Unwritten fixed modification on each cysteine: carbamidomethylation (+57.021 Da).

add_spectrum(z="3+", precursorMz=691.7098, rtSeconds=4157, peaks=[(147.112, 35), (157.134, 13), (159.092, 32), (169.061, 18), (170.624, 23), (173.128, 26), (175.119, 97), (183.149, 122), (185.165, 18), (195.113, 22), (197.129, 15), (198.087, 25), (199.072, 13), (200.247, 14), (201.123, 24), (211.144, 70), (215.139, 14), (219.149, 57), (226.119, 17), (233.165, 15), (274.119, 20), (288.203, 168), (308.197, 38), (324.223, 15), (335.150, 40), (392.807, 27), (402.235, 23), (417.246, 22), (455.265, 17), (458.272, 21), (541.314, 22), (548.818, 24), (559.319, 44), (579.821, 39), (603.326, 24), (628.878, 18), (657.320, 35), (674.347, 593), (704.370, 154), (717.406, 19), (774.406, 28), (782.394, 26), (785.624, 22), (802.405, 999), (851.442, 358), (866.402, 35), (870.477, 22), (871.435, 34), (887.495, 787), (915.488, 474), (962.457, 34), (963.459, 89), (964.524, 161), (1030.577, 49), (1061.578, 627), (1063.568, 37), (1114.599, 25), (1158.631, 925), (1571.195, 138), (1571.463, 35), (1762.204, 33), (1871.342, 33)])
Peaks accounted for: 175.12 is y1 +R | 288.20 is y2 +L | 417.25 is y3 +E | 603.33 is y4 +W | 704.37 is y5 +T | 851.44 is y6 +F | 964.52 is y7 +L | 1061.58 is y8 +P | 1158.63 is y9 +P | 579.82 is y9(2+) | 458.27 is b4 | 559.32 is b5 +T | 674.35 is b6 +D | 802.41 is b7 +Q | 915.49 is b8 +I | 541.31 is b5-H2O | 657.32 is b6-NH3 | 774.41 is a7 | 887.50 is a8 | 183.15 is internal IP-CO | 195.11 is internal PP | 197.13 is internal LT-H2O | 211.14 is internal IP | 215.14 is internal LT | 308.20 is internal IPP | 455.27 is internal PPLF | 159.09 is Imm-W
Leading candidate: RLTSTDQIPPLFTWELR
Match probability: 99%
Modifications: none | Share of listed intensity explained: 84% | Bonds covered: 13 of 16 | Neutral mass: 2072.108 Da | Order not fixed by the main ion series: R1-S4

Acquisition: The sample material stems from Schistosoma mansoni. Conditions of this sample: material: esophageal fragment; time: adult, 45 days after mouse infection. The peptides come from proteins digested with trypsin.